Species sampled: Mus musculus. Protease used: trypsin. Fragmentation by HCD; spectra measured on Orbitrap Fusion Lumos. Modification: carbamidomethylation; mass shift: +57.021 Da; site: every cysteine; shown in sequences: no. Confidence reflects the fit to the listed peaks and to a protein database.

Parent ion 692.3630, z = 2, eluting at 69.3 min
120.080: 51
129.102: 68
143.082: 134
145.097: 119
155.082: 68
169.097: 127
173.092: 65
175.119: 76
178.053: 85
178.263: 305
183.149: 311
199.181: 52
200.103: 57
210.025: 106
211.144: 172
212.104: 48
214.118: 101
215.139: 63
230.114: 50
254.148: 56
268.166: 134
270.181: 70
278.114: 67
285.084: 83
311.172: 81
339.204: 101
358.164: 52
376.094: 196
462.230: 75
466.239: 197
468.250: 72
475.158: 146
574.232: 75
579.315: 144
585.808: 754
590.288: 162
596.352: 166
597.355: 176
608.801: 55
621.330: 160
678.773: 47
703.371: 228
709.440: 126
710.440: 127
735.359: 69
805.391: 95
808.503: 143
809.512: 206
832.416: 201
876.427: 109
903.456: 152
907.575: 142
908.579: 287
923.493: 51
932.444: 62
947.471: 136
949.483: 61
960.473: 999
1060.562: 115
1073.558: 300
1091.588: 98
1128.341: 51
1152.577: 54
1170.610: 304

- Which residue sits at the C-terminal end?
  Arginine [R].

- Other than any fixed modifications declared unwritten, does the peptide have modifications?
  Yes, specifically carbamylation on the N-terminus.

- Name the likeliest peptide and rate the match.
  [Carbamyl]-VAPLGAELQESAR
Chance of being right: 85%

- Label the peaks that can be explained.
  143.082	b1
169.097	int AP
175.119	y1
183.149	int PL-CO
211.144	int PL
214.118	b2
268.166	int PLG
311.172	b3
339.204	int APLG
462.230	y4
585.808	y11²⁺
590.288	y5
621.330	y12²⁺
703.371	y6
832.416	y7
903.456	y8
960.473	y9
1073.558	y10
1170.610	y11

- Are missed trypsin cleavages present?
  The peptide contains none.

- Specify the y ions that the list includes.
  y1, y4, y5, y6, y7, y8, y9, y10, y11 and y12.

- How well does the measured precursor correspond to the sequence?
  The calculated m/z equals 692.3650; accordingly, the error equals -2.8 ppm.